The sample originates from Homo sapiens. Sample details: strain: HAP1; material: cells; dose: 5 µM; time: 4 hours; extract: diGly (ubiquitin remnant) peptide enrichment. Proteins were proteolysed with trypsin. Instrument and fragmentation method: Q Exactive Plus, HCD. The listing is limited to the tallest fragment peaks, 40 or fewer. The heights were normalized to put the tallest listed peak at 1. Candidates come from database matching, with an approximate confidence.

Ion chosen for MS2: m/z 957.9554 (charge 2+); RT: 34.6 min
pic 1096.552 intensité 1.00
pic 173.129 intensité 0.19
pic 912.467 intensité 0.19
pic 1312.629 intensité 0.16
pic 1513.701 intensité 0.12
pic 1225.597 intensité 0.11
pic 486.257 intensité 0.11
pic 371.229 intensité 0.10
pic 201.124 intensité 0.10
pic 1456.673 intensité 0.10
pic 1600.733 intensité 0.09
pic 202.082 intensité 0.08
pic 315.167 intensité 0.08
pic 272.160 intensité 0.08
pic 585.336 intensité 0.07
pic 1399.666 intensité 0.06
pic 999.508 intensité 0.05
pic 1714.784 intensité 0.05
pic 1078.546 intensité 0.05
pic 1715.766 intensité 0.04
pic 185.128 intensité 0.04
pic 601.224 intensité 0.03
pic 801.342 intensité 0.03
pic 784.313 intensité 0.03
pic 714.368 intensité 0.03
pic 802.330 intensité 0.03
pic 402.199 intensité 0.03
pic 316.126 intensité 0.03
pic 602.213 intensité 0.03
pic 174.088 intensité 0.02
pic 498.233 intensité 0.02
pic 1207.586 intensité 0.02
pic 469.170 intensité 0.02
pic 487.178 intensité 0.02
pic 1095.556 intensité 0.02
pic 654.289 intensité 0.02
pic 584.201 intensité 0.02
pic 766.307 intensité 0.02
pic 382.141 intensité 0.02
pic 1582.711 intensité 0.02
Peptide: TVNSGGSSEPSPTEVDVSR[Label:13C(6)15N(4)]
Estimated confidence: confident, 99%
Close rivals: none
Formula: C70[13C]6H125N19[15N]4O34; Theoretical neutral mass: 1913.8842 Da; Intensity explained: 89%; Bonds covered: 15 of 18; Species: Homo sapiens; Stretches of unproven order: T1-V2, P12-T13, E14-V15
Interpreted peaks:
185.128 y1
272.160 y2
371.229 y3
486.257 y4
714.368 y6
912.467 y8
999.508 y9
1096.552 y10
1225.597 y11
1312.629 y12
1399.666 y13
1456.673 y14
1513.701 y15
1600.733 y16
1714.784 y17
201.124 b2
315.167 b3
402.199 b4
1078.546 y10-H2O
1207.586 y11-H2O
498.233 b6-H2O
801.342 b9-H2O
802.330 b9-NH3
173.129 a2
174.088 int NS-CO
202.082 int NS
316.126 int NSGG